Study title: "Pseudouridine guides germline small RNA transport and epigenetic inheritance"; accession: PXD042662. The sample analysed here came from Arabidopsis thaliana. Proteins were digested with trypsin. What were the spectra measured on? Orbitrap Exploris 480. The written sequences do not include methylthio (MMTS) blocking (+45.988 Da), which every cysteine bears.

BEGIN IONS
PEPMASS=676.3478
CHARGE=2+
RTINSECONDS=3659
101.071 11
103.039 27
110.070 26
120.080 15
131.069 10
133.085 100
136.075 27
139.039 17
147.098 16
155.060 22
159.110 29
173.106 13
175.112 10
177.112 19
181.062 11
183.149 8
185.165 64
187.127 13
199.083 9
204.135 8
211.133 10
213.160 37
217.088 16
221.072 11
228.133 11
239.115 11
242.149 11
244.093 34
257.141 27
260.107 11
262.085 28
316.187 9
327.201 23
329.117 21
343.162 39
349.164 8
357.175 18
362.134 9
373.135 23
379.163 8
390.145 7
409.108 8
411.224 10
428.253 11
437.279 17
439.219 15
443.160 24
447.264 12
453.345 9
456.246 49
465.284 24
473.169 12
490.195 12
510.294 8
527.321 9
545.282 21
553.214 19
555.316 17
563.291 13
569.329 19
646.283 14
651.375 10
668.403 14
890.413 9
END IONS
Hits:
- VLNEVLLQNM[Oxidation]Y [0.99]
Formula: C60H98N14O19S; Calculated monoisotopic mass: 1350.6853 Da; Precursor error: -3.2 ppm; Explained intensity: 34%; Peptide ends: one end was not made by the enzyme
Peak assignments: 185.165 is a2 | 456.246 is b4 | 343.162 is int(NEV) | 213.160 is b2 | 136.075 is immonium Y | 443.160 is y3 | 327.201 is b3 | 329.117 is y2 | 357.175 is int(LNE) | 555.316 is b5 | 439.219 is b4-NH3 | 668.403 is b6 | 428.253 is a4 | 101.071 is immonium Q | 651.375 is b6-NH3 | 527.321 is a5 | 379.163 is y3-CH4SO | 390.145 is int(QNM[Oxidation])